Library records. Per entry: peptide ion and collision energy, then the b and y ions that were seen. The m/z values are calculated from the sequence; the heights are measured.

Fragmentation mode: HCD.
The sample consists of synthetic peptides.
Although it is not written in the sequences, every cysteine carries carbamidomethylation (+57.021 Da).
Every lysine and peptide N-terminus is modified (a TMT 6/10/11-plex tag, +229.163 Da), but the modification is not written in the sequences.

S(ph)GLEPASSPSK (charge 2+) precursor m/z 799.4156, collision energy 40
376.276 43.99 y1+
397.169 16.00 b1+
403.234 9.00 y6++
454.190 5.00 b2+
463.308 12.00 y2+
560.361 100.00 y3+
567.274 12.00 b3+
647.393 35.01 y4+
696.317 16.00 b4+
734.425 28.00 y5+
805.462 11.00 y6+
902.514 66.99 y7+
1031.557 6.00 y8+
1201.663 4.00 y10+

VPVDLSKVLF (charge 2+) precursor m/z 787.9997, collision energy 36
329.239 98.00 b1+
426.291 2.00 b2+
525.360 4.00 b3+
599.384 21.00 b7++
623.884 2.00 y9++
640.387 25.00 b4+
648.918 22.00 b8++
705.460 14.00 b9++
735.497 9.00 y4+
753.471 5.00 b5+
822.529 13.00 y5+
840.503 4.00 b6+
935.613 24.00 y6+
1050.640 13.00 y7+
1149.708 4.00 y8+
1246.761 100.00 y9+

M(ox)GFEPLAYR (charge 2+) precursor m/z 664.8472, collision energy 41
175.119 80.66 y1+
338.182 11.83 y2+
377.206 2.15 b1+
409.219 9.68 y3+
434.227 3.23 b2+
522.303 4.30 y4+
581.295 8.60 b3+
619.356 100.00 y5+
710.338 24.73 b4+
748.399 6.45 y6+
895.467 9.68 y7+
952.489 59.13 y8+

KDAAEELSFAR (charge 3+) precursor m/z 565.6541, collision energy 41
175.119 62.01 y1+
246.156 7.00 y2+
294.218 6.00 b1++
351.731 97.02 b2++
387.250 17.00 b3++
393.224 10.00 y3+
422.768 18.99 b4++
480.257 14.00 y4+
487.290 48.00 b5++
551.811 100.00 b6++
587.428 1.00 b1+
593.341 25.00 y5+
608.353 31.01 b7++
651.869 24.00 b8++
702.455 5.00 b2+
722.383 18.01 y6+
725.403 1.00 b9++
760.922 9.00 b10++
773.492 2.00 b3+
844.529 2.00 b4+
851.426 9.00 y7+
922.463 9.00 y8+
973.572 4.00 b5+
993.500 35.01 y9+
1102.615 6.00 b6+
1108.527 12.00 y10+
1215.698 1.00 b7+
1302.731 2.00 b8+

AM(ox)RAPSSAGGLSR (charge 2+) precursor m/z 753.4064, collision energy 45
175.119 100.00 y1+
262.151 13.00 y2+
301.207 45.00 b1+
416.220 7.00 y9++
432.257 8.00 y4+
489.278 12.00 y5+
529.789 22.00 y11++
560.315 22.00 y6+
647.347 22.00 y7+
734.379 13.00 y8+
831.432 74.02 y9+
902.469 56.01 y10+
1131.578 5.00 b10+

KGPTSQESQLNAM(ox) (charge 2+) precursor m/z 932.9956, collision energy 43
166.053 54.00 y1+
237.090 34.01 y2+
351.133 5.00 y3+
464.217 1.00 y4+
529.324 58.98 b6++
587.428 64.01 b1+
593.845 100.00 b7++
637.361 85.01 b8++
644.450 21.00 b2+
701.391 64.01 b9++
757.933 6.00 b10++
814.954 8.00 b11++
842.550 8.00 b4+
929.582 9.00 b5+
1057.641 15.00 b6+
1186.683 15.00 b7+
1273.715 11.00 b8+
1401.774 5.00 b9+

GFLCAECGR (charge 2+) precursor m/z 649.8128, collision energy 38
175.119 100.00 y1+
232.140 11.00 y2+
287.192 25.00 b1+
392.171 40.99 y3+
434.260 33.01 b2+
547.344 27.00 b3+
592.251 9.00 y5+
707.375 29.00 b4+
752.281 13.00 y6+
778.412 22.00 b5+
865.365 11.00 y7+
907.455 31.01 b6+
1124.507 11.00 b8+

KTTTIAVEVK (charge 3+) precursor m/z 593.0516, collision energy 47
294.218 14.00 b1++
344.742 22.00 b2++
376.276 87.01 y1+
395.265 58.01 b3++
445.789 100.00 b4++
475.344 42.99 y2+
502.331 45.00 b5++
537.850 37.99 b6++
604.387 27.00 y3+
651.905 2.00 b8++
688.476 4.00 b2+
703.455 11.00 y4+
774.492 12.00 y5+
789.523 6.00 b3+
887.576 2.00 y6+
890.571 11.00 b4+
988.624 2.00 y7+
1003.655 7.00 b5+
1074.692 6.00 b6+
1173.761 1.00 b7+

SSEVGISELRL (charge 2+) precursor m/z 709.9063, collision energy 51
132.102 2.00 y1+
288.203 64.01 y2+
317.202 33.01 b1+
401.287 14.00 y3+
404.234 27.00 b2+
533.277 100.00 b3+
617.362 3.00 y5+
632.345 29.00 b4+
689.367 68.99 b5+
787.467 2.00 y7+
802.451 6.00 b6+
886.536 1.00 y8+
889.483 4.00 b7+

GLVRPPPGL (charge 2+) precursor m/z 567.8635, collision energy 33
383.229 39.99 y4+
400.276 20.00 b2+
480.282 100.00 y5+
655.445 39.99 b4+

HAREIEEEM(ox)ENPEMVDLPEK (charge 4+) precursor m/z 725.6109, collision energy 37
301.689 31.01 y3++
358.231 3.00 y4++
367.229 1.00 b1+
376.276 30.00 y1+
457.557 2.00 b9+++
483.272 2.00 b6++
500.571 2.00 b10+++
505.318 20.00 y2+
538.586 3.00 b11+++
547.793 3.00 b7++
570.937 2.00 b12+++
602.371 100.00 y3+
612.315 13.00 b8++
685.832 11.00 b9++
715.455 9.00 y4+
750.354 16.00 b10++
807.375 64.01 b11++
830.482 10.00 y5+
836.494 2.00 b5+
855.901 1.00 b12++
920.423 30.00 b13++
929.551 3.00 y6+
965.537 2.00 b6+
985.943 4.00 b14++
1060.591 1.00 y7+
1092.991 5.00 b16++
1094.579 2.00 b7+
1223.622 1.00 b8+
1613.743 1.00 b11+

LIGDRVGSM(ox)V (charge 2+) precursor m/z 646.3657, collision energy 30
118.086 2.00 y1+
265.122 18.01 y2+
343.254 100.00 b1+
352.154 6.00 y3+
392.748 33.01 b5++
409.175 6.00 y4+
442.282 9.00 b6++
456.338 34.01 b2+
470.793 5.00 b7++
508.244 6.00 y5+
513.360 7.00 b3+
514.309 14.00 b8++
587.826 47.00 b9++
628.387 81.98 b4+
664.345 43.99 y6+
784.488 3.00 b5+
836.393 16.00 y8+
949.477 24.00 y9+

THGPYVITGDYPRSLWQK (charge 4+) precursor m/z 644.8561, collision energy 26
376.276 2.94 y1+
393.211 29.42 b5++
442.745 50.00 b6++
468.277 5.88 b2+
499.287 17.65 b7++
525.298 5.88 b3+
549.811 5.88 b8++
572.345 5.88 y7++
578.322 2.94 b9++
635.835 8.83 b10++
653.877 20.59 y8++
684.709 2.94 y15+++
711.391 8.83 y9++
739.901 61.77 y10++
785.414 5.88 b5+
790.425 100.00 y11++
846.967 50.00 y12++
884.483 11.77 b6+
896.501 14.71 y13++
978.033 5.88 y14++

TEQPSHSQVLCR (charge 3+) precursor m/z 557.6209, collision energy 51
175.119 31.01 y1+
331.218 36.01 b1+
335.150 13.00 y2+
448.234 11.00 y3+
455.235 2.00 b6++
460.260 100.00 b2+
498.751 2.00 b7++
547.302 10.00 y4+
588.319 71.00 b3+
675.361 7.00 y5+
685.372 7.00 b4+
762.393 20.00 y6+
772.404 15.00 b5+
899.452 3.00 y7+
986.484 2.00 y8+
1083.536 2.00 y9+